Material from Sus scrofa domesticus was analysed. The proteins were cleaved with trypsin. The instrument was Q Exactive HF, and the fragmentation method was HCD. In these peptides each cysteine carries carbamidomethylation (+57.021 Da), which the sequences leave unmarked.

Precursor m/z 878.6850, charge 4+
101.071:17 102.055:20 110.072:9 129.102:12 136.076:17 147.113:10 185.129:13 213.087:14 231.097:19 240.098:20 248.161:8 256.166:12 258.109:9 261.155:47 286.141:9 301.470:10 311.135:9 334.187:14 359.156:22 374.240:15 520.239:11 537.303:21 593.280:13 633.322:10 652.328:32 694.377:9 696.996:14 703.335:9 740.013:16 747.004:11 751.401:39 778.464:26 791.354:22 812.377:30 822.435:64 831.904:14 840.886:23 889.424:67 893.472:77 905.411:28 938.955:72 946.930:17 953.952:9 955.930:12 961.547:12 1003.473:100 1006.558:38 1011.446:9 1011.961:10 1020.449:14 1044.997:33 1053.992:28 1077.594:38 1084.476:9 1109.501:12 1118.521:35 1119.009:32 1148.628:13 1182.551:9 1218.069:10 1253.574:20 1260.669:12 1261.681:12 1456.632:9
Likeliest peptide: VPHGPILGYREPACDDVETEQAALAAVDYINK
Conf.: confident
Other candidates: n/a
Modified residues: only the fixed ones; Chemical formula: C154H239N41O51S; Intensity explained: 74%; Cleavages seen: 19 of 31; Neutral mass: 3510.711 Da; Termini: one end was not made by the enzyme
Fragment annotation: b(18)^2+ (1003.473) | y(8) (893.472) | b(17)^2+ (938.955) | b(16)^2+ (889.424) | y(7) (822.435) | y(2) (261.155) | y(6) (751.401) | y(10) (1077.594) | y(9) (1006.558) | b(20)^2+ (1118.521) | b(19)-H2O^2+ (1044.997) | y(5) (652.328) | b(22)^3+ (812.377) | b(19)^2+ (1053.992) | int. TEQ (359.156) | y(4) (537.303) | b(23)^2+ (1253.574) | imm. E (102.055) | int. EQ-H2O (240.098) | int. ET (231.097) | imm. Q (101.071) | imm. Y (136.076) | y(3) (374.240) | int. ET-H2O (213.087) | b(3) (334.187) | b(15)^2+ (831.904) | int. AL (185.129) | b(16)^3+ (593.280) | y(11) (1148.628) | int. AAL (256.166) | y(1)-H2O (129.102) | y(1) (147.113) | b(22)^2+ (1218.069) | b(13)^2+ (694.377) | int. AVD (286.141) | b(21)^2+ (1182.551) | imm. H (110.072) | int. EQ (258.109)